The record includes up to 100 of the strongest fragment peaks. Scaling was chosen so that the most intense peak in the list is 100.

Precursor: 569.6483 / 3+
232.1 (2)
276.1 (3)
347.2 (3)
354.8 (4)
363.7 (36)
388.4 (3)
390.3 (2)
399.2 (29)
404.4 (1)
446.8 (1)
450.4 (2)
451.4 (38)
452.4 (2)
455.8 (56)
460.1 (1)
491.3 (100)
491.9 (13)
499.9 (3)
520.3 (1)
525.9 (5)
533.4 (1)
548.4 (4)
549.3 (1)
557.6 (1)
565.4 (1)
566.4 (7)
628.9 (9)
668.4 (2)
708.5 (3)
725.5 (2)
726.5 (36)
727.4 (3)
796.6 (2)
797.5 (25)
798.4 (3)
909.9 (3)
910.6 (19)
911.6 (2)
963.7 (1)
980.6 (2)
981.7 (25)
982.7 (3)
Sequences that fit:
#1 (tmtpro)-VTYEIAC(cam)DK(tmtpro) 99%
Mods: a TMTpro tag on the N-terminus, carbamidomethylation on C7 and a TMTpro tag on K9
Formula: C63[13C]14H125N13[15N]4O23S
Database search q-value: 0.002
Precursor neutral mass: 1705.923 Da
Residues whose order the peaks leave open: T2-A6
Annotated peaks: 363.7 y3++, 399.2 y4++ or b4++, 404.4 b1, 451.4 y1, 452.4 y1 iso1, 455.8 y5++ or b5++, 491.3 b6++, 548.4 y2-H2O, 549.3 y2-H2O iso1, 566.4 y2, 628.9 b8++, 708.5 y3-H2O, 726.5 y3, 727.4 y3 iso1, 797.5 y4 or b4, 910.6 y5 or b5, 981.7 b6, 982.7 b6 iso1

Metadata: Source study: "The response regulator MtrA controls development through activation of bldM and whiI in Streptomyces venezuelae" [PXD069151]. Source species: Streptomyces venezuelae. Recorded for this sample: strain: NRRL B-65442; material: mycelium from agar colonies; time: 5 days; mixed channels: wild type and mtrA deletion, each on MYM agar and R2YE agar; genome: NZ_CP018074.1. Digested with trypsin. Instrument: Orbitrap Eclipse, CID. Expect fragment mass errors of up to 0.5 m/z.